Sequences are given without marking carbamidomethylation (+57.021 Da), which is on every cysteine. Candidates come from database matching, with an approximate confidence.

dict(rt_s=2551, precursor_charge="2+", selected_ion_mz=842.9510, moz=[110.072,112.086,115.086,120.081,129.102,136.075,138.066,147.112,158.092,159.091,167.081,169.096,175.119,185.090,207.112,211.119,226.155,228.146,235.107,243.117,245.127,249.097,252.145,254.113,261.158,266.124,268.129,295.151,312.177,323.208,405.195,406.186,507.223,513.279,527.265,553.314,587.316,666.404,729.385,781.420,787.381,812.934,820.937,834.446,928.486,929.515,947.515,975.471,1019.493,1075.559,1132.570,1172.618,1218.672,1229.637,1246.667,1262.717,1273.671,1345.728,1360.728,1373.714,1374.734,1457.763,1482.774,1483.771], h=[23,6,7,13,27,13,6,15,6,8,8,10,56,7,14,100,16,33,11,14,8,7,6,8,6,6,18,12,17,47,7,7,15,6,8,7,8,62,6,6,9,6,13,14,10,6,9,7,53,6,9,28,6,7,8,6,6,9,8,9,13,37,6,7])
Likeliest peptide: ARPSTPFFDLLQHR
How sure: 0.99
PTMs: none
Elemental formula: C77H117N23O20
Calculated monoisotopic mass: 1683.8845 Da
Mass error: +1.7 ppm
Share of listed intensity explained: 61%
Bonds covered: 10 of 13
Neutral mass: 1683.887 Da
Identified fragments:
m/z 110.072: H immonium
m/z 112.086: R-NH3 immonium
m/z 120.081: F immonium
m/z 158.092: y1-NH3
m/z 167.081: internal PS-H2O
m/z 175.119: y1
m/z 185.090: internal PS
m/z 211.119: b2-NH3
m/z 228.146: b2
m/z 245.127: internal PF
m/z 266.124: internal QH
m/z 295.151: y2-NH3
m/z 312.177: y2
m/z 507.223: internal PFFD
m/z 513.279: b5
m/z 553.314: y4
m/z 666.404: y5
m/z 729.385: y12++
m/z 781.420: y6
m/z 834.446: p-NH3++
m/z 928.486: y7
m/z 1019.493: b9
m/z 1075.559: y8
m/z 1132.570: b10
m/z 1172.618: y9
m/z 1273.671: y10
m/z 1345.728: a12
m/z 1373.714: b12
m/z 1457.763: y12

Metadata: Recorded for this sample: run type: standard. For these spectra the fragmentation method was HCD. The peptides are synthetic standards.